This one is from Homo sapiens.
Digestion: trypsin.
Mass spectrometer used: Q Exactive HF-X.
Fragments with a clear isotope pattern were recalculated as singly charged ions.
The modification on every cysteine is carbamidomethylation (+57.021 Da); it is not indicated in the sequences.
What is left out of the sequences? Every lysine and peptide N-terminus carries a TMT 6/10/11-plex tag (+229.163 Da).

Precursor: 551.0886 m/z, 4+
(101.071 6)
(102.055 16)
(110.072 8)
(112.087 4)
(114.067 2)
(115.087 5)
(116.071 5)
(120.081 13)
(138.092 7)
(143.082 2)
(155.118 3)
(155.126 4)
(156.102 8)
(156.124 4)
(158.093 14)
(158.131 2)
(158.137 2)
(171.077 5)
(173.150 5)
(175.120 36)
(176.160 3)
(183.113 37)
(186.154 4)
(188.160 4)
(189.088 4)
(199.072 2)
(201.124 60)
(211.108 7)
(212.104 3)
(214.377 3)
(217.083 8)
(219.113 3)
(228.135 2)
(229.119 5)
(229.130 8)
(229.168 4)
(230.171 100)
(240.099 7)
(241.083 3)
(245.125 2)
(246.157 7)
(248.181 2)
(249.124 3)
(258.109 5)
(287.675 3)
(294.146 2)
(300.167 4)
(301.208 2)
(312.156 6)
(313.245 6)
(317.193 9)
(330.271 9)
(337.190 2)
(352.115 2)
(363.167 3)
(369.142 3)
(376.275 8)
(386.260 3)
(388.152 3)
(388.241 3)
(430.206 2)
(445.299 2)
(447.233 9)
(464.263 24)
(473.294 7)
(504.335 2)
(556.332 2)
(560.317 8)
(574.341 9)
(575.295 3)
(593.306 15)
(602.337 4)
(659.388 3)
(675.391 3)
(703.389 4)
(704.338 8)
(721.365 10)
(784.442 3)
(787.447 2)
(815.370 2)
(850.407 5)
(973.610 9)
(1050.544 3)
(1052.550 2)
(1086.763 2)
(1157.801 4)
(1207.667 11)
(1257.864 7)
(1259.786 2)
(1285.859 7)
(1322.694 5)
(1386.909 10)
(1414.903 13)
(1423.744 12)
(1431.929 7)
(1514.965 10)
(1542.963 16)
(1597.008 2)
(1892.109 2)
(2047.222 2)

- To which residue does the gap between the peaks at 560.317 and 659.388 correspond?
  Delta = 99.071; match: valine (V) (residue mass 99.068).

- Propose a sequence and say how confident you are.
  AKKAAQEQVLNASR (high, 99%)

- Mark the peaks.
  m/z 230.171: intact tag
m/z 175.120: y(1)
m/z 102.055: imm. E
m/z 1542.963: b(8)
m/z 158.093: y(1)-NH3
m/z 1414.903: b(7)
m/z 1514.965: a(8)
m/z 1386.909: a(7)
m/z 447.233: y(4)
m/z 560.317: y(5)
m/z 1257.864: a(6)
m/z 1285.859: b(6)
m/z 101.071: imm. Q
m/z 112.087: imm. R-NH3
m/z 1157.801: b(5)
m/z 659.388: y(6)
m/z 245.125: y(2)-NH3
m/z 787.447: y(7)
m/z 430.206: y(4)-NH3
m/z 301.208: b(1)
m/z 1086.763: b(4)

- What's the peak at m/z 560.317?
  m/z 560.317, ion y(5), the last 5 residues (LNASR), charge 1+.

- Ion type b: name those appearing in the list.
  b1, b4, b5, b6, b7 and b8.

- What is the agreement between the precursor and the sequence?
  m/z (calc) = 551.0888; error = -0.3 ppm.